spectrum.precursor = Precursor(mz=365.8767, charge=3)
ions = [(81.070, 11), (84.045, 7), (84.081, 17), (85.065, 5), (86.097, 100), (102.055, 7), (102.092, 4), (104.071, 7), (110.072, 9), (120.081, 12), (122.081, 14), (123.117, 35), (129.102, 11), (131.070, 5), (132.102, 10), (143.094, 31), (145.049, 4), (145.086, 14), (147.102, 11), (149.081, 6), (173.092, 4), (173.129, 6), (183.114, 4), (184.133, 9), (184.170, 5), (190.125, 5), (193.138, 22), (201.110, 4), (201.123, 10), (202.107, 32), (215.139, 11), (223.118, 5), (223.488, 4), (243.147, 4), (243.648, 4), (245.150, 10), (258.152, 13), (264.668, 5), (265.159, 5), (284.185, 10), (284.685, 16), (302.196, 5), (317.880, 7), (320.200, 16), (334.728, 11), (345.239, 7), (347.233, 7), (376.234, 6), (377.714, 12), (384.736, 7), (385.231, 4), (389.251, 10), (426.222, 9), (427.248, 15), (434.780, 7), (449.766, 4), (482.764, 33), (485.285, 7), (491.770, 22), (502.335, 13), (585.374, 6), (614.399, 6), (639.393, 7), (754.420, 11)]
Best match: LEVDHIRTI
Chance of being right: 99%
Calculated mass: 1094.6084 Da
Error: -0.1 ppm
Intensity explained: 38%
Cleavages seen: 7 of 8
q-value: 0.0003
From protein: Sterol O-acyltransferase 1 (SOAT1, P35610)
Location: 133-141
Taxon: Homo sapiens
Observed mass: 1094.608 Da
Peak labels: 84.045 immonium E-H2O | 86.097 immonium L/I | 102.055 immonium E | 110.072 immonium H | 132.102 y1+ | 215.139 a2+ | 320.200 y5++ | 377.714 y6++ | 389.251 y3+ | 427.248 y7++ | 482.764 b8++ | 491.770 y8++ | 502.335 y4+ | 639.393 y5+ | 754.420 y6+

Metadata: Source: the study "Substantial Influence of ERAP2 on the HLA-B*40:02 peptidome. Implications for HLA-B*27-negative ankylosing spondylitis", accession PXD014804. The sample was taken from Homo sapiens. Conditions of this sample: strain: HMy2.C1R transfected with HLA-B*40:02; material: B lymphoblastoid cells; extract: HLA class I-bound peptides (W6/32 immunoaffinity, acid elution). Enzyme field: none; sample not digested. The instrument in this experiment was Q Exactive; ions were fragmented by HCD.